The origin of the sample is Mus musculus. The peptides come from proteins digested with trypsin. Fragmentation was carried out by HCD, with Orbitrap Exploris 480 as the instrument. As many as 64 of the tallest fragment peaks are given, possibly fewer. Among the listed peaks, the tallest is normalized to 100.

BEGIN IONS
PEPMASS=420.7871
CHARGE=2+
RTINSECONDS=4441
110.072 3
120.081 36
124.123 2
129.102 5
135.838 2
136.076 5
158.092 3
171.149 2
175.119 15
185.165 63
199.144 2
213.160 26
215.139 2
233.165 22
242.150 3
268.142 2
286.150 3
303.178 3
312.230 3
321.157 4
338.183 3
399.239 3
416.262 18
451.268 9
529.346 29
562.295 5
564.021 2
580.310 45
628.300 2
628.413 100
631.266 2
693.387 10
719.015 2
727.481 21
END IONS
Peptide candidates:
  IVVLLQR [95%]
PTMs: none | Calculated monoisotopic mass: 839.5593 Da | Error: +0.4 ppm | Intensity explained: 64% | Residues whose order the peaks leave open: none
Fragment matches:
- 175.119: y1 +R
- 303.178: y2 +Q
- 416.262: y3 +L
- 529.346: y4 +L
- 628.413: y5 +V
- 727.481: y6 +V
- 213.160: b2 +IV
- 312.230: b3 +V
- 158.092: y1-NH3
- 286.150: y2-NH3
- 399.239: y3-NH3
- 185.165: a2
- 171.149: int(VV-CO)
- 199.144: int(VV)
- 242.150: int(LQ)